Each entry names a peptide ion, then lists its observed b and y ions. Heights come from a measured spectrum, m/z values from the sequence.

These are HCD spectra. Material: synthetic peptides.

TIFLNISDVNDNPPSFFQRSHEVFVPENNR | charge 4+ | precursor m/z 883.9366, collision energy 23
m/z 175.119 intensiteit 655 y1
m/z 215.139 intensiteit 8315 b2
m/z 289.162 intensiteit 309 y2
m/z 315.154 intensiteit 332 y5++
m/z 362.207 intensiteit 6348 b3
m/z 403.205 intensiteit 596 y3
m/z 475.292 intensiteit 1097 b4
m/z 589.334 intensiteit 1113 b5
m/z 629.300 intensiteit 2839 y5
m/z 702.419 intensiteit 1508 b6
m/z 728.369 intensiteit 901 y6
m/z 729.696 intensiteit 5015 y18+++
m/z 742.374 intensiteit 533 y12++
m/z 767.710 intensiteit 953 y19+++
m/z 806.052 intensiteit 406 y20+++
m/z 806.403 intensiteit 751 y13++
m/z 844.067 intensiteit 1071 y21+++
m/z 875.437 intensiteit 2335 y7
m/z 877.090 intensiteit 1005 y22+++
m/z 879.937 intensiteit 1689 y14++
m/z 904.477 intensiteit 584 b8
m/z 915.432 intensiteit 1699 y23+++
m/z 944.443 intensiteit 10000 y24+++
m/z 953.471 intensiteit 257 y15++
m/z 974.505 intensiteit 1320 y8
m/z 982.137 intensiteit 3049 y25+++
m/z 996.987 intensiteit 484 y16++
m/z 1003.546 intensiteit 311 b9
m/z 1020.152 intensiteit 7661 y26+++
m/z 1045.514 intensiteit 4456 y17++
m/z 1057.846 intensiteit 3235 y27+++
m/z 1094.040 intensiteit 8110 y18++
m/z 1103.548 intensiteit 1013 y9
m/z 1103.550 intensiteit 1013 b19++
m/z 1106.869 intensiteit 6133 y28+++
m/z 1151.062 intensiteit 2554 y19++
m/z 1208.575 intensiteit 660 y20++
m/z 1265.597 intensiteit 1467 y21++
m/z 1346.659 intensiteit 601 b12
m/z 1372.644 intensiteit 479 y23++
m/z 1416.160 intensiteit 1219 y24++
m/z 1472.702 intensiteit 382 y25++

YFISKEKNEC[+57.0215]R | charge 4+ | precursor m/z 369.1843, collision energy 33
m/z 175.119 intensiteit 4980 y1
m/z 311.139 intensiteit 397 b2
m/z 335.150 intensiteit 4431 y2
m/z 350.838 intensiteit 413 y8+++
m/z 353.669 intensiteit 896 y5++
m/z 418.190 intensiteit 626 y6++
m/z 464.192 intensiteit 1898 y3
m/z 482.237 intensiteit 1927 y7++
m/z 525.753 intensiteit 10000 y8++
m/z 570.290 intensiteit 574 b9++
m/z 578.235 intensiteit 4807 y4
m/z 582.296 intensiteit 2036 y9++
m/z 706.330 intensiteit 4810 y5
m/z 835.373 intensiteit 7427 y6
m/z 963.468 intensiteit 527 y7
m/z 1050.500 intensiteit 392 y8

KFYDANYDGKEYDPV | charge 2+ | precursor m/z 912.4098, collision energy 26
m/z 215.139 intensiteit 10000 y2
m/z 276.171 intensiteit 695 b2
m/z 330.166 intensiteit 1231 y3
m/z 439.234 intensiteit 459 b3
m/z 554.261 intensiteit 1310 b4
m/z 625.298 intensiteit 413 b5
m/z 666.299 intensiteit 535 b11++
m/z 739.341 intensiteit 817 b6
m/z 747.830 intensiteit 683 b12++
m/z 805.344 intensiteit 4209 b13++
m/z 807.388 intensiteit 1033 y7
m/z 853.870 intensiteit 468 b14++
m/z 902.404 intensiteit 470 b7
m/z 922.415 intensiteit 552 y8
m/z 1017.431 intensiteit 1227 b8
m/z 1074.453 intensiteit 219 b9
m/z 1085.479 intensiteit 360 y9
m/z 1199.521 intensiteit 341 y10
m/z 1202.548 intensiteit 498 b10
m/z 1270.559 intensiteit 545 y11
m/z 1331.590 intensiteit 231 b11
m/z 1385.586 intensiteit 391 y12
m/z 1494.654 intensiteit 743 b12
m/z 1609.681 intensiteit 3572 b13
m/z 1695.717 intensiteit 176 y14

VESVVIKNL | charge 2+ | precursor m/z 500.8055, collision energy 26
m/z 132.102 intensiteit 481 y1
m/z 229.118 intensiteit 9106 b2
m/z 246.145 intensiteit 767 y2
m/z 293.700 intensiteit 212 y5++
m/z 316.150 intensiteit 2087 b3
m/z 343.234 intensiteit 78 y6++
m/z 374.240 intensiteit 3159 y3
m/z 386.750 intensiteit 119 y7++
m/z 415.219 intensiteit 1190 b4
m/z 435.258 intensiteit 421 b8++
m/z 451.271 intensiteit 214 y8++
m/z 487.324 intensiteit 3054 y4
m/z 514.287 intensiteit 690 b5
m/z 586.392 intensiteit 4756 y5
m/z 627.371 intensiteit 554 b6
m/z 685.461 intensiteit 1398 y6
m/z 755.466 intensiteit 1129 b7
m/z 772.493 intensiteit 10000 y7
m/z 869.509 intensiteit 673 b8
m/z 901.535 intensiteit 1752 y8

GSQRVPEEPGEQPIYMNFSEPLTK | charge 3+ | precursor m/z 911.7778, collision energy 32
m/z 147.113 intensiteit 2070 y1
m/z 248.160 intensiteit 2922 y2
m/z 361.245 intensiteit 1819 y3
m/z 429.220 intensiteit 2391 b4
m/z 458.297 intensiteit 9341 y4
m/z 519.254 intensiteit 873 b10++
m/z 528.289 intensiteit 3538 b5
m/z 583.775 intensiteit 1189 b11++
m/z 587.340 intensiteit 690 y5
m/z 647.805 intensiteit 1044 b12++
m/z 674.372 intensiteit 2164 y6
m/z 696.331 intensiteit 856 b13++
m/z 720.366 intensiteit 1313 y12++
m/z 754.384 intensiteit 2812 b7
m/z 821.440 intensiteit 1576 y7
m/z 883.427 intensiteit 10000 b8
m/z 935.483 intensiteit 2820 y8
m/z 1037.501 intensiteit 1283 b10
m/z 1066.524 intensiteit 3113 y9
m/z 1166.544 intensiteit 4958 b11
m/z 1229.587 intensiteit 3015 y10
m/z 1294.602 intensiteit 4929 b12
m/z 1342.671 intensiteit 1084 y11
m/z 1439.724 intensiteit 2534 y12

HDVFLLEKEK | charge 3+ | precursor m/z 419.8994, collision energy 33
m/z 147.113 intensiteit 768 y1
m/z 202.629 intensiteit 99 y3++
m/z 250.119 intensiteit 120 b4++
m/z 253.093 intensiteit 4778 b2
m/z 267.150 intensiteit 46 y4++
m/z 276.155 intensiteit 2240 y2
m/z 323.692 intensiteit 758 y5++
m/z 352.162 intensiteit 7842 b3
m/z 380.234 intensiteit 136 y6++
m/z 404.250 intensiteit 2776 y3
m/z 453.768 intensiteit 115 y7++
m/z 499.230 intensiteit 10000 b4
m/z 533.293 intensiteit 4832 y4
m/z 556.293 intensiteit 125 b9++
m/z 612.314 intensiteit 3677 b5
m/z 646.377 intensiteit 4653 y5
m/z 725.398 intensiteit 430 b6
m/z 759.461 intensiteit 790 y6
m/z 854.441 intensiteit 135 b7
m/z 906.529 intensiteit 227 y7

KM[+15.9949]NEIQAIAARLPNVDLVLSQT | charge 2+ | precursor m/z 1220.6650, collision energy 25
m/z 248.124 intensiteit 867 y2
m/z 276.138 intensiteit 577 b2
m/z 335.156 intensiteit 667 y3
m/z 390.181 intensiteit 413 b3
m/z 448.240 intensiteit 817 y4
m/z 519.223 intensiteit 671 b4
m/z 632.307 intensiteit 1176 b5
m/z 660.393 intensiteit 2063 y6
m/z 760.366 intensiteit 914 b6
m/z 775.420 intensiteit 397 y7
m/z 831.403 intensiteit 781 b7
m/z 833.459 intensiteit 496 b15++
m/z 890.972 intensiteit 1510 b16++
m/z 944.487 intensiteit 1919 b8
m/z 947.514 intensiteit 2111 b17++
m/z 997.049 intensiteit 9761 b18++
m/z 1015.524 intensiteit 808 b9
m/z 1053.591 intensiteit 10000 b19++
m/z 1085.584 intensiteit 2456 y10
m/z 1086.561 intensiteit 967 b10
m/z 1097.107 intensiteit 5322 b20++
m/z 1156.618 intensiteit 754 y21++
m/z 1161.136 intensiteit 8525 b21++
m/z 1198.668 intensiteit 893 y11
m/z 1242.662 intensiteit 419 b11
m/z 1354.769 intensiteit 493 y12
m/z 1355.746 intensiteit 1315 b12
m/z 1425.806 intensiteit 330 y13
m/z 1496.843 intensiteit 612 y14

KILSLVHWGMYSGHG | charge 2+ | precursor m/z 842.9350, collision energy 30
m/z 213.098 intensiteit 9228 y2
m/z 242.186 intensiteit 1329 b2
m/z 270.120 intensiteit 4305 y3
m/z 355.270 intensiteit 2628 b3
m/z 357.152 intensiteit 4487 y4
m/z 520.215 intensiteit 2429 y5
m/z 555.386 intensiteit 1882 b5
m/z 651.255 intensiteit 1289 y6
m/z 654.455 intensiteit 2835 b6
m/z 665.803 intensiteit 1524 y12++
m/z 708.277 intensiteit 8203 y7
m/z 722.346 intensiteit 4565 y13++
m/z 778.888 intensiteit 1055 y14++
m/z 791.514 intensiteit 2281 b7
m/z 805.419 intensiteit 2571 b14++
m/z 894.356 intensiteit 9500 y8
m/z 977.593 intensiteit 2454 b8
m/z 1031.415 intensiteit 10000 y9
m/z 1130.484 intensiteit 4527 y10
m/z 1330.600 intensiteit 3003 y12
m/z 1443.684 intensiteit 1470 y13

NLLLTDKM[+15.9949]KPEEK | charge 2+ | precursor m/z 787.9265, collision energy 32
m/z 147.113 intensiteit 1266 y1
m/z 228.134 intensiteit 9634 b2
m/z 276.155 intensiteit 2001 y2
m/z 341.218 intensiteit 10000 b3
m/z 405.198 intensiteit 298 y3
m/z 454.302 intensiteit 948 b4
m/z 502.251 intensiteit 5796 y4
m/z 555.350 intensiteit 467 b5
m/z 561.279 intensiteit 845 y9++
m/z 585.831 intensiteit 476 b10++
m/z 617.821 intensiteit 1466 y10++
m/z 630.346 intensiteit 1440 y5
m/z 670.377 intensiteit 471 b6
m/z 674.363 intensiteit 2223 y11++
m/z 714.874 intensiteit 558 b12++
m/z 730.905 intensiteit 591 y12++
m/z 777.381 intensiteit 1167 y6
m/z 905.476 intensiteit 1343 y7
m/z 945.507 intensiteit 347 b8
m/z 1020.503 intensiteit 1165 y8
m/z 1073.602 intensiteit 726 b9
m/z 1121.551 intensiteit 3369 y9
m/z 1170.655 intensiteit 1940 b10
m/z 1234.635 intensiteit 2793 y10
m/z 1347.719 intensiteit 1407 y11

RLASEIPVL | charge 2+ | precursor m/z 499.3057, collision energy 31
m/z 132.102 intensiteit 751 y1
m/z 231.170 intensiteit 262 y2
m/z 279.156 intensiteit 30 b5++
m/z 328.223 intensiteit 1810 y3
m/z 335.698 intensiteit 164 b6++
m/z 341.230 intensiteit 53 b3
m/z 384.224 intensiteit 222 b7++
m/z 428.262 intensiteit 85 b4
m/z 441.307 intensiteit 28 y4
m/z 557.304 intensiteit 5684 b5
m/z 670.388 intensiteit 10000 b6
m/z 767.441 intensiteit 42 b7
m/z 866.509 intensiteit 1265 b8